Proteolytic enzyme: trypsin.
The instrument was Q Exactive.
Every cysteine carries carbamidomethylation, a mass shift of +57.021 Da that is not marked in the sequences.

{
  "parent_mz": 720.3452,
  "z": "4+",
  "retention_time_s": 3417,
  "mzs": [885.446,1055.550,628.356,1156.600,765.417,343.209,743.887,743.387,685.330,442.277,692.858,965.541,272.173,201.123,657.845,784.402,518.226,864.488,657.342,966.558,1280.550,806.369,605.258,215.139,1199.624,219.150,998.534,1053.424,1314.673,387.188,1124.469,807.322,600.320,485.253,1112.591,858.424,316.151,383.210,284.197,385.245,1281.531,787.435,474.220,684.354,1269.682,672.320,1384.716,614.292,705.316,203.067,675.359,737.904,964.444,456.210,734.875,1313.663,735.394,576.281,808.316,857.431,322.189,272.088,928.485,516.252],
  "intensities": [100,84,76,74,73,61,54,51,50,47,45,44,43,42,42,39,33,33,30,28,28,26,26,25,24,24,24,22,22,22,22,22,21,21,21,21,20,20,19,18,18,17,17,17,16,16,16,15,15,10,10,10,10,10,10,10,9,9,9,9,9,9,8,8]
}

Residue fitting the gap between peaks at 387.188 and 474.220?
That is a gap of 87.032, so it matches serine (S) (residue mass 87.032).

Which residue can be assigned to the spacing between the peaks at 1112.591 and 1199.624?
Gap 87.033: serine (S), residue mass 87.032.

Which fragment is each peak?
mz,ion
272.17,y2 +PR
343.21,y3 +A
442.28,y4 +V
628.36,y5 +W
765.42,y6 +H
383.21,y6++
864.49,y7 +V
965.54,y8 +T
1112.59,y9 +F
1199.62,y10 +S
600.32,y10++
1313.66,y11 +N
657.34,y11++
1384.72,y12 +A
692.86,y12++
743.39,y13++ +T
857.43,y15++ +DI
387.19,b4
474.22,b5 +S
672.32,b7 +PT
1280.55,b13
684.35,y12-NH3++
734.88,y13-NH3++
456.21,b5-H2O
201.12,int. TV
203.07,int. DS
215.14,int. IT
316.15,int. LDS
485.25,int. FTVH
518.23,int. PTGFD
605.26,int. PTGFDS
657.85,y11++ isotope
743.89,y13++ isotope

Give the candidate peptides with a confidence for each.
TGLDSPTGFDSSDITANSFTVHWVAPR (confident)

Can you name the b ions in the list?
b4, b5, b7 and b13.

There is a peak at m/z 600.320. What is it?
It is y10++ at m/z 600.320: the last 10 residues (SFTVHWVAPR), charge 2+.

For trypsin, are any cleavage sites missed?
None were missed.

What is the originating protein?
Fibronectin (Fn1, P11276), residues 1446 to 1472.